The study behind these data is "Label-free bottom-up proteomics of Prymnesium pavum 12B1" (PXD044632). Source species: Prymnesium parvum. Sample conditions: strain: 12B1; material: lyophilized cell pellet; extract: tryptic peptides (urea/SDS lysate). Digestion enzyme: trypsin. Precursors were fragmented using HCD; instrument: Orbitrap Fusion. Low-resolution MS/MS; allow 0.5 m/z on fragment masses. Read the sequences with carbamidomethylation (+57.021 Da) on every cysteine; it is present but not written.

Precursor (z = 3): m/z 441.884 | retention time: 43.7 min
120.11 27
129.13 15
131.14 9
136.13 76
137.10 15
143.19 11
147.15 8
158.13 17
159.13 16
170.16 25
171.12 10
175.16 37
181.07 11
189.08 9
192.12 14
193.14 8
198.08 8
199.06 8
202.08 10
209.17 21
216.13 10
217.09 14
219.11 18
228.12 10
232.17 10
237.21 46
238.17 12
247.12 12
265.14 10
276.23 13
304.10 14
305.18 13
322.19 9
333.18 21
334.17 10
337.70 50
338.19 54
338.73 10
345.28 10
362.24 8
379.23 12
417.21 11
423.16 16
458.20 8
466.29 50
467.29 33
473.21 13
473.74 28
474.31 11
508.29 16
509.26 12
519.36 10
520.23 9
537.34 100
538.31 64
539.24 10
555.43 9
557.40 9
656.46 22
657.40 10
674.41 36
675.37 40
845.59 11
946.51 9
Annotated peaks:
175.16: y1 +R
322.19: y2 +F
466.29: y4 +SG
537.34: y5 +A
674.41: y6 +H
337.70: y6(2+)
216.13: b3 +GGT
158.13: y1-NH3
362.24: y3-NH3
198.08: b3-H2O
199.06: b3-NH3
379.23: y3 or b4
423.16: y12(3+) or y8(2+)
473.21: y9(2+) or b10(2+)
120.11: Imm-F
136.13: Imm-Y
Interpretation: GGTYTGIHASGFR (almost certain)
Molecular formula: C58H86N18O18
Calculated mass: 1322.6367 Da
Backbone bonds with an ion: 6 of 12
Measured neutral mass: 1322.630 Da